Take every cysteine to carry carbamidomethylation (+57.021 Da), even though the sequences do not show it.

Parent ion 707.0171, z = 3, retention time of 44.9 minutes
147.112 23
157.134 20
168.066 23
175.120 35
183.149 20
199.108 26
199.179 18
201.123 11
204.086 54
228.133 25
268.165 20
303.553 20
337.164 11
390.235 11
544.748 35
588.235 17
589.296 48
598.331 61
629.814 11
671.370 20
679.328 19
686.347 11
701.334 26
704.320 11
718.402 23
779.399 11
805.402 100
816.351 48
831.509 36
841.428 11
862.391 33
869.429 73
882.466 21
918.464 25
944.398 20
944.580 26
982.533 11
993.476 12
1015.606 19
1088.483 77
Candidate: GN[Deamidated]RGDSIDQCALIQSIKDK
Posterior probability: 0.90
Modifications: deamidation on N2
Chemical formula: C86H147N27O33S
Monoisotopic mass: 2118.0375 Da
Bonds covered: 10 of 18
Precursor neutral mass: 2118.029 Da
Order not shown by the fragments: G1-S6, Q14-I16, K17-D18
Ion assignments:
- y1, 147.112
- y3, 390.235
- y6, 718.402
- y7, 831.509
- y8, 944.580
- y9, 1015.606
- b6, 588.235
- b7, 701.334
- b8, 816.351
- b9, 944.398

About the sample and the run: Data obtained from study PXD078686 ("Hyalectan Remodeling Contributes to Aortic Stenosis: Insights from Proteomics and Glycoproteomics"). Source organism: Homo sapiens. Sample details: material: aortic valve leaflet; extract: 4 M guanidine hydrochloride extract (core matrisome), deglycosylated. Proteins were proteolysed with trypsin. Acquisition details: instrument Q Exactive HF, fragmentation HCD.